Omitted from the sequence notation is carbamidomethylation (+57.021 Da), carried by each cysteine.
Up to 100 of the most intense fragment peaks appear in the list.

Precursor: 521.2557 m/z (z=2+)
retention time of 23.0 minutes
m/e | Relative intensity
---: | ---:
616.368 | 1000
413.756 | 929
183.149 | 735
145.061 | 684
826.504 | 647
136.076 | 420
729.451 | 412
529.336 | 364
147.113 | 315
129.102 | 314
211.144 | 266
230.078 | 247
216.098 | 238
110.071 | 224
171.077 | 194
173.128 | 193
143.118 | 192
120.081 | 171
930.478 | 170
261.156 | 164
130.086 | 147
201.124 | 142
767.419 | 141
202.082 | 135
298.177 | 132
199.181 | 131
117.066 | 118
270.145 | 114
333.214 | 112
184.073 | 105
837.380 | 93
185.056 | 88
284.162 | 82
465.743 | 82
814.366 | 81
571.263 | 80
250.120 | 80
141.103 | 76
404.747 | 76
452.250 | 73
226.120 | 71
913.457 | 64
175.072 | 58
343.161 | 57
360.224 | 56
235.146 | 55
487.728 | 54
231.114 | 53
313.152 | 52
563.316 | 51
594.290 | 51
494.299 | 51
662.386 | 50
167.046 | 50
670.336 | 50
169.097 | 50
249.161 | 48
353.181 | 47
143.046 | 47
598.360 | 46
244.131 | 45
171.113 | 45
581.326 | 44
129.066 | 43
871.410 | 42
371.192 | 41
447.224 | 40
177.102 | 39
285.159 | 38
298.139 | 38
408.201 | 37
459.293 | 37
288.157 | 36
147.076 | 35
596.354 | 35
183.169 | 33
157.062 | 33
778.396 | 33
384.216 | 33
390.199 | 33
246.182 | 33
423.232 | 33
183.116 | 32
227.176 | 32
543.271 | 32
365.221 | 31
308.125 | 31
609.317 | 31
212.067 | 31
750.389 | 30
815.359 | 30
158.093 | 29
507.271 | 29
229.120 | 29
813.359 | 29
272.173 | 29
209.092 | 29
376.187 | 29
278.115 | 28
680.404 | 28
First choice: GINYFADNK [very likely, 90%]
Elemental formula: C47H68N12O15; Matched intensity: 16%; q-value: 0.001; Observed mass: 1040.497 Da; Order not shown by the fragments: G1-I2
Identified fragments: 136.076 (Imm-Y) | 147.113 (y1) | 129.102 (y1-18) | 143.118 (a2) | 120.081 (Imm-F) | 261.156 (y2) | 130.086 (y1-17) | 594.290 (y5) | 244.131 (y2-17) | 171.113 (b2) | 871.410 (y7) | 447.224 (y4) | 285.159 (b3) | 376.187 (y3)
Probably mixed in: SGAPISPVSVK, 2+, precursor 521.30. Ions: 145.061 (b2) | 216.098 (b3) | 246.182 (y2) | 313.152 (b4) | 333.214 (y3) | 529.336 (y5) | 616.368 (y6) | 729.451 (y7) | 826.504 (y8)

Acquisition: Sample conditions: organism: Plasmodium falciparum; strain: NF54; extract: streptavidin pull-down of biotinylated proteins; method: nanoLC-MS/MS Orbitrap Exploris 480 DDA positive mode. Protein digestion was performed with trypsin. How were the ions fragmented? By HCD.